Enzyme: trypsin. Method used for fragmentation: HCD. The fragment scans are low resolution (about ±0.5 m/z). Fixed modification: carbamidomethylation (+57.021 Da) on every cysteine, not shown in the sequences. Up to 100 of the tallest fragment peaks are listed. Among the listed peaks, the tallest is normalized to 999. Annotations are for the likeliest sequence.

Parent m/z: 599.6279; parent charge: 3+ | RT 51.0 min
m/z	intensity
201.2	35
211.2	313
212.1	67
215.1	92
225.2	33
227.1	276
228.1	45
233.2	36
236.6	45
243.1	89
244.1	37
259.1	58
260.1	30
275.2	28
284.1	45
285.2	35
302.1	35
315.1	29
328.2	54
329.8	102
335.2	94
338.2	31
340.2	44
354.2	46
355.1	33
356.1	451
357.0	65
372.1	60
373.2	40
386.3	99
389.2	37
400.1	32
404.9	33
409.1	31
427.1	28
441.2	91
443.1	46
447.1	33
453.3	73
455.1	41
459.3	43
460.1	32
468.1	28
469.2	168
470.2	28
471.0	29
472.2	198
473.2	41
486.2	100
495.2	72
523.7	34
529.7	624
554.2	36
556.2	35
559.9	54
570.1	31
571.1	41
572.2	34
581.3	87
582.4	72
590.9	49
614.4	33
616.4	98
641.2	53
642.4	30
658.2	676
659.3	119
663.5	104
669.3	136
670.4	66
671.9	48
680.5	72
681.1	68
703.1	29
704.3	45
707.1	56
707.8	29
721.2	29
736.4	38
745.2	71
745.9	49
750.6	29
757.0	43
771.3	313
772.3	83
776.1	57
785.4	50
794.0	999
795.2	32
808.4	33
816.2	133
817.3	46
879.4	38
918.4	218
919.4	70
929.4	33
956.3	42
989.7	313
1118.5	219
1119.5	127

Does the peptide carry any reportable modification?
The answer is no.

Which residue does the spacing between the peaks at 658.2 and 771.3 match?
Spacing 113.1 -> leucine or isoleucine (L/I), residue mass 113.1.

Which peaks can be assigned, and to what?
{"y2": 335.2, "y3": 472.2, "y5": 658.2, "y5++": 329.8, "y6": 771.3, "y6++": 386.3, "y7": 918.4, "y8++": 495.2, "y9": 1118.5, "y10++": 616.4, "y13++": 794.0, "y13+++": 529.7, "b2": 211.2, "b7": 808.4, "b8": 879.4, "b12++": 663.5, "y8-H2O++": 486.2, "y3 M+1": 473.2, "y5 M+1": 659.3, "y6 M+1": 772.3, "y7 M+1": 919.4, "y9 M+1": 1119.5}

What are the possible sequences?
#1 PIPEEIEAFIGEHCR | very strong

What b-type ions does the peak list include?
b2, b7, b8 and b12.